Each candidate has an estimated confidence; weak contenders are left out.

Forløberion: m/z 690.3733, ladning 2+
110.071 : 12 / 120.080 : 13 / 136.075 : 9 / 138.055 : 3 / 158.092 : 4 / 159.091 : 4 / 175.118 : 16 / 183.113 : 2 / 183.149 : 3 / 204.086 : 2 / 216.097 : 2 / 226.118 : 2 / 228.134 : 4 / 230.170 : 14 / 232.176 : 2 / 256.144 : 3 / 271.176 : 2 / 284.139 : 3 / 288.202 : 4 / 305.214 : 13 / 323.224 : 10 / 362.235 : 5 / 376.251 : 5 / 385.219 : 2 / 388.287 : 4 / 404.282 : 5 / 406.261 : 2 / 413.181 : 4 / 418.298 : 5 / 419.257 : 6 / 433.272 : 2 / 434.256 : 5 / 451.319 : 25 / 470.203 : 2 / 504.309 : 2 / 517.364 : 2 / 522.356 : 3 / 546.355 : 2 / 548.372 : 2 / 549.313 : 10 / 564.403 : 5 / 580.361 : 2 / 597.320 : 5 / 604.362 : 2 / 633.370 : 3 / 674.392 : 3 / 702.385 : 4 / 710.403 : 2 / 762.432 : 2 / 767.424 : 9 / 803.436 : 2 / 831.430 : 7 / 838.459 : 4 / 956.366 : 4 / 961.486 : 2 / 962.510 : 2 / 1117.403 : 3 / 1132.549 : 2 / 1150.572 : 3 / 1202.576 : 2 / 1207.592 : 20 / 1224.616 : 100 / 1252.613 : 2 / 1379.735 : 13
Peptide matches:
- (+304.21)-GGPWEFNLR (confident, 99%)
Mods: a TMTpro tag on the N-terminus
Molecular formula: C58[13C]7H95N15[15N]2O16
Error: +0.2 ppm
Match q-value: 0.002
Residues the ladder does not order: P3-W4, F6-N7
Labelled peaks: Imm-F at 120.080, y1-NH3 at 158.092, Imm-W at 159.091, y1 at 175.118, y2-NH3 at 271.176, y2 at 288.202, intact tag at 305.214, b1 at 362.235, y3-NH3 at 385.219, b2 at 419.257, y4 at 549.313, a4 at 674.392, b4 at 702.385, a5 at 803.436, b5 at 831.430, y7 at 961.486, p at 1379.735

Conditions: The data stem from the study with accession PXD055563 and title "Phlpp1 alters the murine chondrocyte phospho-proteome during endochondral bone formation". The biological source of the sample is Mus musculus. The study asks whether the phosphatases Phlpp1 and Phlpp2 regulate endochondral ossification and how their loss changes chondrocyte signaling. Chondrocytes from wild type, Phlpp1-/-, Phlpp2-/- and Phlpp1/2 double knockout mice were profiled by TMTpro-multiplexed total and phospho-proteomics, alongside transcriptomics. Recorded for this sample: material: chondrocytes; extract: total protein (unenriched); fraction: 09. The protease used was trypsin. The data come from Orbitrap Fusion Lumos.